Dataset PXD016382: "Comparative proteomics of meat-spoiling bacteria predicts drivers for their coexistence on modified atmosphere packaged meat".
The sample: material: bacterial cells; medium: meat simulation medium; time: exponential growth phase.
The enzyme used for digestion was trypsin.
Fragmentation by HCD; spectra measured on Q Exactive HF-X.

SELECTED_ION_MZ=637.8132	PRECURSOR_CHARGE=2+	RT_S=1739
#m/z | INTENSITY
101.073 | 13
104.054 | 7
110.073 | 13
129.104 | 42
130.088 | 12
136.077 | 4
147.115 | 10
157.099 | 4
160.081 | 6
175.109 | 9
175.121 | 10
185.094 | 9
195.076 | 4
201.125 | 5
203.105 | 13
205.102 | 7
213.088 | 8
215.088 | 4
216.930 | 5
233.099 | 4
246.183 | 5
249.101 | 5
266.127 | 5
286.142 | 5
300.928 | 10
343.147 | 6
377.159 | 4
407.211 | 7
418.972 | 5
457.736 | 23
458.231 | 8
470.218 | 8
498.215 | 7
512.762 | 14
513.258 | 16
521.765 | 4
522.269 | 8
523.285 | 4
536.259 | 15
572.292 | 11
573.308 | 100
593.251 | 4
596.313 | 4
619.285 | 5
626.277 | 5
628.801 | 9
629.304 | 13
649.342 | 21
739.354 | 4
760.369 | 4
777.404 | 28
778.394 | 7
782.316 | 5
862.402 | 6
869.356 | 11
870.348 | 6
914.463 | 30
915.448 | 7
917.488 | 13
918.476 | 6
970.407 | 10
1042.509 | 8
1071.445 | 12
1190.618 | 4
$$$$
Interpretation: MTQHQIEMTR 0.99
PTMs: none
Calculated mass: 1273.5907 Da
Cleavages seen: 8 of 9
From protein: 2-succinyl-5-enolpyruvyl-6-hydroxy-3-cyclohexene-1-carboxylate synthase (menD, A0A1D2LSD9)
Residues: 1-10
Matched peaks:
m/z 175.121: y1
m/z 407.211: y3
m/z 536.259: y4
m/z 649.342: y5
m/z 777.404: y6
m/z 914.463: y7
m/z 457.736: y7²⁺
m/z 1042.509: y8
m/z 521.765: y8²⁺
m/z 572.292: y9²⁺
m/z 233.099: b2
m/z 498.215: b4
m/z 626.277: b5
m/z 739.354: b6
m/z 760.369: y6-NH3
m/z 512.762: y8-H2O²⁺
m/z 513.258: y8-NH3²⁺
m/z 215.088: b2-H2O
m/z 343.147: b3-H2O
m/z 205.102: a2
m/z 628.801: parent-H2O²⁺
m/z 629.304: parent-NH3²⁺
m/z 101.073: immonium Q
m/z 104.054: immonium M
m/z 110.073: immonium H